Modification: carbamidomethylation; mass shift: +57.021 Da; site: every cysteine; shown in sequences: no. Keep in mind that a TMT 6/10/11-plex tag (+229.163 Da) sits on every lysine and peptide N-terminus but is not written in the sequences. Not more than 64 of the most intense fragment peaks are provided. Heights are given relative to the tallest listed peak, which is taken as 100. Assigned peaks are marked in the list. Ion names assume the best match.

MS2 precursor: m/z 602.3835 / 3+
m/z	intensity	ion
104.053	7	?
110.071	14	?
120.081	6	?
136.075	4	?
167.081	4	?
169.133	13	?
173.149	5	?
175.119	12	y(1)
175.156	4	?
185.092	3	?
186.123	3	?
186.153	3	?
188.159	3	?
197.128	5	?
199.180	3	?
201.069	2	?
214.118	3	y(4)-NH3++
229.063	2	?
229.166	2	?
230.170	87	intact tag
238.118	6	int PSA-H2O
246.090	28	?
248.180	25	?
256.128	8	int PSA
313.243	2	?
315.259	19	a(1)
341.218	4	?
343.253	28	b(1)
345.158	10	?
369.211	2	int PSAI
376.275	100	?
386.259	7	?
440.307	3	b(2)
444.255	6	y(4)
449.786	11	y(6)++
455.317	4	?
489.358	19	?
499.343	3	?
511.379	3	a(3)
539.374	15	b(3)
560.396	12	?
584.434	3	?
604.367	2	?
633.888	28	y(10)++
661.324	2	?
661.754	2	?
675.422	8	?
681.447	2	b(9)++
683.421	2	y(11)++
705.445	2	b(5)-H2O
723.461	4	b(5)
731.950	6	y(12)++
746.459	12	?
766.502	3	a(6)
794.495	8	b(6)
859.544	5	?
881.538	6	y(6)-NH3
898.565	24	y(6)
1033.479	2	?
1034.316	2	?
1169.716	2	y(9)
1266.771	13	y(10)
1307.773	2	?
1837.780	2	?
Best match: LPVPSAIPKPATR - confident, 99%
Chemical formula: C78[13C]8H147N19[15N]2O20; Monoisotopic mass: 1804.1340 Da; Error: -3.0 ppm; Cleavages seen: 9 of 12; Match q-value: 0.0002; Protein's organism: Mus musculus; Order taken from the database: P8-K9, P10-T12

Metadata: The sample was taken from Mus musculus. Conditions of this sample: material: primary lung fibroblasts; tmt channels: control, hypoosmotic, hyperosmotic, low temperature, high temperature (duplicates) mixed in one run. Proteins were proteolysed with trypsin. Fragmentation was carried out by HCD, with Q Exactive as the instrument.